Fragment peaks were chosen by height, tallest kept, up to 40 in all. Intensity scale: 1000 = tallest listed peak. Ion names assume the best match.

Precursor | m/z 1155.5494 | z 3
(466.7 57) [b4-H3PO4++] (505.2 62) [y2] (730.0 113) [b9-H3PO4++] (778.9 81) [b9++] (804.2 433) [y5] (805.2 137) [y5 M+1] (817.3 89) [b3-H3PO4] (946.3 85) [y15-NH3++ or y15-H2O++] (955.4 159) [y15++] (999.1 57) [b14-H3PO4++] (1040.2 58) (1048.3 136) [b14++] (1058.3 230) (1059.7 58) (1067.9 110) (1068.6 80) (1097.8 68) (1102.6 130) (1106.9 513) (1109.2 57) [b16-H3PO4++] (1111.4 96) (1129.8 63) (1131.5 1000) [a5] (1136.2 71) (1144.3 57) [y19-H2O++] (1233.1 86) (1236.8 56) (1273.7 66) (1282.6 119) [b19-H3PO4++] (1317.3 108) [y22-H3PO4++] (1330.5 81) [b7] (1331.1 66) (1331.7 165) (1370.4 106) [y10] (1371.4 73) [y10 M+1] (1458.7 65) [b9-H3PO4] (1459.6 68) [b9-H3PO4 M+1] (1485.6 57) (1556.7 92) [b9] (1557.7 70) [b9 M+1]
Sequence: [+229.1629]-K[+229.1629]FT[+79.9663]DEGNPEPVNNNGYSC[+57.0215]VPSDEK[+229.1629]
Conf.: probable
Next best: none
Theoretical neutral mass: 3463.6212 Da | Precursor error: +1.5 ppm | Bonds covered: 5 of 23 | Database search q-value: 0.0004 | From protein: Solute carrier organic anion transporter family member 1B2 (Slco1b2, Q9JJL3) | Taxon: Mus musculus | Neutral mass: 3463.626 Da

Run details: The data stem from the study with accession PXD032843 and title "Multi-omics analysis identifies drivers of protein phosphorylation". Organism of origin: Mus musculus. Conditions of this sample: strain: Collaborative Cross strains (mixed in multiplex); material: liver; treatment: fasted 6 hours; extract: Fe-NTA phosphopeptide enrichment; multiplexed samples: male and female mice of 58 Collaborative Cross strains plus pooled reference. Cleavage enzyme: trypsin. Peptides were fragmented with CID. Fragment tolerance: 0.5 m/z.